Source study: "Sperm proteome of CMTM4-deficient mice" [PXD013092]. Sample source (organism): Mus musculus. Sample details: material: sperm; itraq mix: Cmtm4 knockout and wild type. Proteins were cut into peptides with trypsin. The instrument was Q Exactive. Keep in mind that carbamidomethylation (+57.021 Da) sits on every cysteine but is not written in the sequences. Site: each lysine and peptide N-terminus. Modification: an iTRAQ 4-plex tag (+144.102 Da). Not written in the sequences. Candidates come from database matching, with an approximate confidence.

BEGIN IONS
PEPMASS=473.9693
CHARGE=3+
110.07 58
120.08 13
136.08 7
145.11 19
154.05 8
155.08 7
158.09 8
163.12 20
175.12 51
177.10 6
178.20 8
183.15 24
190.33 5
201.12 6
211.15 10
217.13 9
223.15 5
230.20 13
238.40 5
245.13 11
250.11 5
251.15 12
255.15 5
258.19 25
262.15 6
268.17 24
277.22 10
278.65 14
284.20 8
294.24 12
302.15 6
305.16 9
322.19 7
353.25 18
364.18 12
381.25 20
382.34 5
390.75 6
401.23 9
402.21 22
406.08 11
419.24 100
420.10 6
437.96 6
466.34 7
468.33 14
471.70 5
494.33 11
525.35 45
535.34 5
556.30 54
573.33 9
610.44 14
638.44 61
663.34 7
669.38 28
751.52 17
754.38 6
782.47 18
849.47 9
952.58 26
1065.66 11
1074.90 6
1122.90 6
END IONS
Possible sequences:
  LPLGLLLHPFR | 99%
Mods: only the fixed ones
Monoisotopic mass: 1418.8884 Da
Error: -1.6 ppm
Matched intensity: 76%
Backbone bonds with an ion: 10 of 10
Protein's organism: Mus musculus
Neutral mass: 1418.886 Da
Assigned peaks: y1 175.12, y2 322.19, y3 419.24, y4 556.30, y4++ 278.65, y5 669.38, y6 782.47, y8 952.58, y9 1065.66, b1 258.19, b3 468.33, b4 525.35, b5 638.44, b6 751.52, y1-NH3 158.09, y2-NH3 305.16, y3-H2O 401.23, y3-NH3 402.21, a1 230.20, a5 610.44, internal PL-CO 183.15, internal PL 211.15, internal PF-CO 217.13, internal LH-CO 223.15, internal PF 245.13, internal LH 251.15, internal PLG 268.17, internal LGL 284.20, internal PLGL 381.25, internal PLGLL 494.33, immonium H 110.07, immonium F 120.08, whole tag 145.11